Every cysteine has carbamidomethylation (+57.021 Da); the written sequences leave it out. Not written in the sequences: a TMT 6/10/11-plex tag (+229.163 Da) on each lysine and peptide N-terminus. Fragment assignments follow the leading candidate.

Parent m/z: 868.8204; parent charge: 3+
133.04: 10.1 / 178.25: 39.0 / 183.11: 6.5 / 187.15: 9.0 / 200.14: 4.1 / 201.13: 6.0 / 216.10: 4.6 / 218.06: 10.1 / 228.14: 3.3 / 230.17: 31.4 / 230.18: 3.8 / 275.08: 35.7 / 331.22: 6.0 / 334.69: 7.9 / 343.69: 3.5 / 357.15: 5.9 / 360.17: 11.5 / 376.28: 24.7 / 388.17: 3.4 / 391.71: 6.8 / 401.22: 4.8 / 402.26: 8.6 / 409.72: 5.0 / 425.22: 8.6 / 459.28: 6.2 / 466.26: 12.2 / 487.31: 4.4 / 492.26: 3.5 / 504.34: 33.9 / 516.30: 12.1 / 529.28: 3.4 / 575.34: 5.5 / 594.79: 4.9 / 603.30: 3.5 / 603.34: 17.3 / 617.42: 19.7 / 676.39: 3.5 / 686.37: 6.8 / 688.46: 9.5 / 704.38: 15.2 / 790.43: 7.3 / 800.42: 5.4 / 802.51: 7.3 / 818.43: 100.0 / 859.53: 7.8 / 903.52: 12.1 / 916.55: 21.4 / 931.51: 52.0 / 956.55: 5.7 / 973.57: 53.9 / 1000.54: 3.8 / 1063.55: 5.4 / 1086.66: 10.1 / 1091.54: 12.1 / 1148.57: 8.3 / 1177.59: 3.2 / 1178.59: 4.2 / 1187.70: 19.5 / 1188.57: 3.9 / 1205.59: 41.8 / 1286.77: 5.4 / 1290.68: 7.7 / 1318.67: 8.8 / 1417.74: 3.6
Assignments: 133.04 C(cam) immonium, 183.11 internal-VT-H2O, 200.14 internal-NI-CO, 201.13 internal-VT, 216.10 internal-TN, 218.06 internal-CG, 228.14 internal-NI, 230.17 intact tag, 275.08 internal-CGG, 331.22 b1, 376.28 y1, 388.17 internal-NIC, 402.26 b2, 459.28 b3, 487.31 y2-NH3, 504.34 y2, 516.30 b4, 575.34 a5, 603.34 b5, 617.42 y3, 676.39 a6, 686.37 b6-H2O, 688.46 y4, 704.38 b6, 790.43 a7, 800.42 b7-H2O, 802.51 y5, 818.43 b7, 859.53 y6, 903.52 a8, 916.55 y7, 931.51 b8, 956.55 y8-NH3, 973.57 y8, 1063.55 a9, 1086.66 y9, 1091.54 b9, 1148.57 b10, 1177.59 a11, 1178.59 a11 iso1, 1187.70 y10, 1188.57 b11-NH3, 1205.59 b11, 1286.77 y11, 1290.68 a12, 1318.67 b12, 1417.74 b13
Proposed peptides:
#1 TAGGSTNICGGLVTIGGGNALQK, probability 99%
PTMs: only the fixed ones; Chemical formula: C104[13C]8H192N30[15N]2O36S; Theoretical neutral mass: 2603.4107 Da; Backbone bonds with an ion: 22 of 22; Protein match: Succinate dehydrogenase (Dhaf_0773, B8FWV1); Neutral mass: 2603.439 Da; Order taken from the database: none

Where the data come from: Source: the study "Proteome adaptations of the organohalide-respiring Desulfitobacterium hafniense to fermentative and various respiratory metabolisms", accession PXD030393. Source organism: Desulfitobacterium hafniense DCB-2. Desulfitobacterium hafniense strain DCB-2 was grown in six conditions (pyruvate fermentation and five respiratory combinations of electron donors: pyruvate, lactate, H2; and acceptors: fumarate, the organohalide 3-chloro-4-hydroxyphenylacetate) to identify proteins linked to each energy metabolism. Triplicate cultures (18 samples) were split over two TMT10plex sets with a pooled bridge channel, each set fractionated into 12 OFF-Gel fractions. Conditions of this sample: strain: DCB-2; material: cells; extract: OFF-Gel peptide fraction; fraction: 12. Proteolysis was carried out with trypsin. Instrument and fragmentation method: Orbitrap Fusion Lumos, HCD.